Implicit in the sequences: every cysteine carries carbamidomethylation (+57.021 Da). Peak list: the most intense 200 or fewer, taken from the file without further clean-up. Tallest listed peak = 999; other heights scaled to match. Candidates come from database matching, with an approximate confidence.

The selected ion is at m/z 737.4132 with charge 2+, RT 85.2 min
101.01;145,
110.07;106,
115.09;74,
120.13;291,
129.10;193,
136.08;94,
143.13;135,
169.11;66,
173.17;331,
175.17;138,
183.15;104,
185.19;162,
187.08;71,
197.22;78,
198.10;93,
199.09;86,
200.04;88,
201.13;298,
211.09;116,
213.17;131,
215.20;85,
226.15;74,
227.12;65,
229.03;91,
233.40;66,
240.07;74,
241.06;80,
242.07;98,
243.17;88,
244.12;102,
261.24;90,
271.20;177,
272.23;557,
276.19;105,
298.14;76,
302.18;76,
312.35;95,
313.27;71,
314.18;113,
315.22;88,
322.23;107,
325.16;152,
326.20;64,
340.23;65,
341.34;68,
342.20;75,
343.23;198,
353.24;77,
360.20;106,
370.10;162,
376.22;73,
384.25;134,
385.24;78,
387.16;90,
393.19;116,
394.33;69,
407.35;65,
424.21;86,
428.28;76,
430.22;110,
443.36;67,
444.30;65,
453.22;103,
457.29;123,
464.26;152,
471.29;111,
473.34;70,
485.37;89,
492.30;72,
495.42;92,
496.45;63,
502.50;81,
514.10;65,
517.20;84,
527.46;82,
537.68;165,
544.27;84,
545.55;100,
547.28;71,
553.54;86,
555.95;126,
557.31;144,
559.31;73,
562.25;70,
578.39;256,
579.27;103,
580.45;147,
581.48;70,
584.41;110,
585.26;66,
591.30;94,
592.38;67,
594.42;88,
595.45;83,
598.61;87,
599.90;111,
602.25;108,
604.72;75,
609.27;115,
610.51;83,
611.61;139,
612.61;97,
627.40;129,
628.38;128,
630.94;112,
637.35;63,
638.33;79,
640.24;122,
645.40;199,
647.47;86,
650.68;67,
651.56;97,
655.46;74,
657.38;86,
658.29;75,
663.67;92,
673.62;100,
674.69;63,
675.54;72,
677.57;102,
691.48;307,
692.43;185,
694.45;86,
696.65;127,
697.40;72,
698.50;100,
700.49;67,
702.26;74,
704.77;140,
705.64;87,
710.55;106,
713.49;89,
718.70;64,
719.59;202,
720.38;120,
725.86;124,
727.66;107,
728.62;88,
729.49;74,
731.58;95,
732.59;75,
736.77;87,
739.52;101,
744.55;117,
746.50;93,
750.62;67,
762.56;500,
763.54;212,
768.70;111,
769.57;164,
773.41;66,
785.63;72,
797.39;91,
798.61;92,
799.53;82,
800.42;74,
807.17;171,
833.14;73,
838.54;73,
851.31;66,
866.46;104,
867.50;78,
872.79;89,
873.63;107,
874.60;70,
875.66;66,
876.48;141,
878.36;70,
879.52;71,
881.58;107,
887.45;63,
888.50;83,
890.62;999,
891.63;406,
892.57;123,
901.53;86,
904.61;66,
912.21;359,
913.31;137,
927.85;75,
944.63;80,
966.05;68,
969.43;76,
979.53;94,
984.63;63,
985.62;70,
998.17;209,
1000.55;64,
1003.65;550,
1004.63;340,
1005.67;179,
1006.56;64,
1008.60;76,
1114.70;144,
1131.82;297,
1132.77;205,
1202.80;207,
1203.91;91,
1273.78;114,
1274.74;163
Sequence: SIAAQLQALNAAFR 0.99
Molecular formula: C65H108N20O19; Monoisotopic mass: 1472.8100 Da; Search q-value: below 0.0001; Species: Toxoplasma gondii; Neutral mass: 1472.812 Da; Order not fixed by the main ion series: S1-I2
Fragment assignments:
890.62	y8
272.23	b3
1003.65	y9
762.56	y7
891.63	y8 13C
1004.63	y9 13C
173.17	a2
691.48	y6
201.13	b2
120.13	imm(F)
578.39	y5
763.54	y7 13C
1202.80	y11
343.23	b4
464.26	y4
1114.70	y10-NH3
175.17	y1
1273.78	y12
471.29	b5
584.41	b6
322.23	y2
183.15	b2-H2O
579.27	y5 13C
1203.91	y11 13C
879.52	b9-NH3
985.62	y9-H2O
443.36	a5

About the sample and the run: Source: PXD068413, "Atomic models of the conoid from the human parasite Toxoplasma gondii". Species sampled: Toxoplasma gondii. Digestion: trypsin. For these measurements the instrument was Orbitrap Eclipse. Low-resolution MS/MS; allow 0.5 m/z on fragment masses.